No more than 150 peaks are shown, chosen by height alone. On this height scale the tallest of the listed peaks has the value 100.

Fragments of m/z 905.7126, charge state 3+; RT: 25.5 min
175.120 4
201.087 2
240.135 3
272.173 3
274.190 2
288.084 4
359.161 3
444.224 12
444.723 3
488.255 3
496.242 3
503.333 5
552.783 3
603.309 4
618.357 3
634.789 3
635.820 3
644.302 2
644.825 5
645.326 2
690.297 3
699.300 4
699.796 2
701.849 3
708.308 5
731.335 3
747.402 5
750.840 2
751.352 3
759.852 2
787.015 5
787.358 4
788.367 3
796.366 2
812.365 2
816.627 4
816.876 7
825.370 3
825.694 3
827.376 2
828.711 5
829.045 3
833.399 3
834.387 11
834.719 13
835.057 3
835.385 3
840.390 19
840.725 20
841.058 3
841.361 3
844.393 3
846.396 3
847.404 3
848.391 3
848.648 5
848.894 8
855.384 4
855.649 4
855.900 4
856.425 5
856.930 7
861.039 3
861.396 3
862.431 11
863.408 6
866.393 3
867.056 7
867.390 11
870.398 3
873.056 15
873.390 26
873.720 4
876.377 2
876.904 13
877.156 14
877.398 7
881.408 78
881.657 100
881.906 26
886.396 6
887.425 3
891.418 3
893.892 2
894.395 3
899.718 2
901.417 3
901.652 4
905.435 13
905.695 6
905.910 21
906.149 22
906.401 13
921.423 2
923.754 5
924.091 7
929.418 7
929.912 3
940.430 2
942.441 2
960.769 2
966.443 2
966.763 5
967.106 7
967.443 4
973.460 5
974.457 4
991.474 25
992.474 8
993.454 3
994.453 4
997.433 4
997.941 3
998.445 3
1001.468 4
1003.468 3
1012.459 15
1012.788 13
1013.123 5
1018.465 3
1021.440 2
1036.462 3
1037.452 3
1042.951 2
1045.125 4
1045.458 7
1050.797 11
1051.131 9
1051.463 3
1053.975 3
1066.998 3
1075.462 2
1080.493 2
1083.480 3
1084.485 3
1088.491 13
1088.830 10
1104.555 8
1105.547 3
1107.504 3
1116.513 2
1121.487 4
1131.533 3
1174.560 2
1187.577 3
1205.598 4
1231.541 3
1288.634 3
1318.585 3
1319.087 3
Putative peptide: N(+0.98)DGVKES(+79.97)SESTNT(+79.97)TIEDEDTKVR
ID confidence: 55%
Not ruled out: NDGVKES(+79.97)SESTNT(+79.97)TIEDEDTKVR isolated at M+1 (10%); NDGVKESSES(+79.97)TNT(+79.97)TIEDEDTKVR isolated at M+1 (10%); NDGVKESS(+79.97)ESTNT(+79.97)TIEDEDTKVR isolated at M+1 (5%)
Protein match: Calcium/calmodulin-dependent protein kinase type II subunit alpha (Camk2a, P11798)
Protein's organism: Mus musculus
Labelled peaks for the leading candidate: 175.12: y1, 274.19: y2, 288.08: b3, 496.24: y8^2, 503.33: y4, 552.78: y9^2, 603.31: y10^2, 618.36: y5, 644.83: y11-H3PO4^2, 645.33: y11-H3PO4^2 iso1, 701.85: y12-H3PO4^2, 747.40: y6, 750.84: y12^2, 862.43: y7, 973.46: y8-H2O, 974.46: y8-H2O iso1, 991.47: y8, 992.47: y8 iso1, 1104.56: y9, 1205.60: y10, 1288.63: y11-H3PO4

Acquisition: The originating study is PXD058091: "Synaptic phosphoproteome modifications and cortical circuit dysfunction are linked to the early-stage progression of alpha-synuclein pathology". Organism(s): Mus musculus. Sample details: strain: C57; material: sensorimotor cortex homogenate; treatment: alpha-synuclein preformed fibrils; time: 3 months post-injection; extract: phosphopeptide enrichment (PolyMAC). Proteins were digested with trypsin. Acquired on Orbitrap Fusion Lumos with HCD.